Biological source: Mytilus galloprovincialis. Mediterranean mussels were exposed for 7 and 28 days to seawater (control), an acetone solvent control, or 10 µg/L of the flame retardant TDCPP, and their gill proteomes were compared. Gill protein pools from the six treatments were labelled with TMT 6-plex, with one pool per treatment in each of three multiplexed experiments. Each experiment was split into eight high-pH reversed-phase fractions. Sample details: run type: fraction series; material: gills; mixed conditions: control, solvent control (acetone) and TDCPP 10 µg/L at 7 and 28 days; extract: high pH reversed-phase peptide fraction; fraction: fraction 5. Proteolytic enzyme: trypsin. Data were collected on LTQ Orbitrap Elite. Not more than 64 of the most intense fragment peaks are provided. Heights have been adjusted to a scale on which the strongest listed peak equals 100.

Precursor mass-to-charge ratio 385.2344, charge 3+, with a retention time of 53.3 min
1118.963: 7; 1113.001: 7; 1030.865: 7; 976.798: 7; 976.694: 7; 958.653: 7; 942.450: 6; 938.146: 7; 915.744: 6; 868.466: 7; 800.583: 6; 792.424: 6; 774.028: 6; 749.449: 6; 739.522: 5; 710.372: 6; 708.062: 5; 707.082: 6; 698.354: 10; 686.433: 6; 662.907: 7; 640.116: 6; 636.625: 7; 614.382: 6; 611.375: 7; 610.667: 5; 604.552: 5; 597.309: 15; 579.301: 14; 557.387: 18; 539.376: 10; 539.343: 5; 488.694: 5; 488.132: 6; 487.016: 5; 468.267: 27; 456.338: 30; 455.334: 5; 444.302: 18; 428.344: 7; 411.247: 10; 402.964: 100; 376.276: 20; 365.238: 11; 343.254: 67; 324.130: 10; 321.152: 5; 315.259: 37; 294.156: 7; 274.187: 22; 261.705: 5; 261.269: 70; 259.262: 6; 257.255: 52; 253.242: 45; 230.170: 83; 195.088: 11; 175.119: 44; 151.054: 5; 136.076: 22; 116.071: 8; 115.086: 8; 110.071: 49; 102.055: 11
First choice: [TMT6plex]-LITEGHVR
Est. probability: 0.99
Mass error: -0.4 ppm
Bonds covered: 7 of 7
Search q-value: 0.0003
Order taken from the database: none
Interpreted peaks:
1118.963: 7 <none>; 1113.001: 7 <none>; 1030.865: 7 <none>; 976.798: 7 <none>; 976.694: 7 <none>; 958.653: 7 <none>; 942.450: 6 <none>; 938.146: 7 <none>; 915.744: 6 <none>; 868.466: 7 <none>; 800.583: 6 <none>; 792.424: 6 <none>; 774.028: 6 <none>; 749.449: 6 <none>; 739.522: 5 <none>; 710.372: 6 <none>; 708.062: 5 <none>; 707.082: 6 <none>; 698.354: 10 <y6+>; 686.433: 6 <b4+>; 662.907: 7 <none>; 640.116: 6 <none>; 636.625: 7 <none>; 614.382: 6 <none>; 611.375: 7 <none>; 610.667: 5 <none>; 604.552: 5 <none>; 597.309: 15 <y5+>; 579.301: 14 <y5-H2O+>; 557.387: 18 <b3+>; 539.376: 10 <b3-H2O+>; 539.343: 5 <none>; 488.694: 5 <none>; 488.132: 6 <none>; 487.016: 5 <none>; 468.267: 27 <y4+>; 456.338: 30 <b2+>; 455.334: 5 <none>; 444.302: 18 <none>; 428.344: 7 <a2+>; 411.247: 10 <y3+>; 402.964: 100 <none>; 376.276: 20 <none>; 365.238: 11 <none>; 343.254: 67 <b1+>; 324.130: 10 <internal EGH>; 321.152: 5 <none>; 315.259: 37 <a1+>; 294.156: 7 <internal GHV>; 274.187: 22 <y2+>; 261.705: 5 <none>; 261.269: 70 <none>; 259.262: 6 <none>; 257.255: 52 <none>; 253.242: 45 <none>; 230.170: 83 <whole tag>; 195.088: 11 <none>; 175.119: 44 <y1+>; 151.054: 5 <none>; 136.076: 22 <none>; 116.071: 8 <none>; 115.086: 8 <none>; 110.071: 49 <immonium H>; 102.055: 11 <immonium E>